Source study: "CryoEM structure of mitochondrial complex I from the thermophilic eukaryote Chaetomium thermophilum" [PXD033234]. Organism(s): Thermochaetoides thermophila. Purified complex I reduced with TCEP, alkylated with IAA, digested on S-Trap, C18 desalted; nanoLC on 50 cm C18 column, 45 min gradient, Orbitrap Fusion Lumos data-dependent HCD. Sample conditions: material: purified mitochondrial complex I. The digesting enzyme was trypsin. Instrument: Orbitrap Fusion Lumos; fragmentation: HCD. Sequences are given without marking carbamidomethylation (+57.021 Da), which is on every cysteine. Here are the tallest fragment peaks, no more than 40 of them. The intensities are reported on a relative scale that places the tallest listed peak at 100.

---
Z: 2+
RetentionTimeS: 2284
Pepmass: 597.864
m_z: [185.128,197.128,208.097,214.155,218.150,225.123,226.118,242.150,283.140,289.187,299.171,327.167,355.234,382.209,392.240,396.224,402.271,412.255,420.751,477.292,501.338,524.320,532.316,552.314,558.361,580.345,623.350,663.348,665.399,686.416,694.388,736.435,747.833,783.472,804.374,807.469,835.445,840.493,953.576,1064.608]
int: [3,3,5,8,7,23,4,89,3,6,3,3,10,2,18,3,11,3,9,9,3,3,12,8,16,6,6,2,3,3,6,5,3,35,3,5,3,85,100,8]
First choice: LQLGPQGVLAAK - 0.99
PTMs: none | Matched intensity: 87% | Backbone bonds with an ion: 9 of 11 | From protein: Altered inheritance of mitochondria protein 21 (CTHT_0042770, G0SAM1) | Location: 713-724 | Observed mass: 1193.713 Da | Stretches of unproven order: L1-Q2, A11-K12
Fragment assignments: y10 953.576, b2 242.150, y9 840.493, y8 783.472, b2-NH3 225.123, y8^2 392.240, y6 558.361, y4 402.271, b3 355.234, y9^2 420.751, y10^2 477.292, y11-NH3 1064.608, a2 214.155, y2 218.150, y3 289.187, b7 694.388, int(PQ) 226.118, y7 686.416, b4 412.255, int(GPQ) 283.140, int(LA) 185.128, int(QLG) 299.171, y5 501.338, int(QLGP) 396.224, int(PQGV) 382.209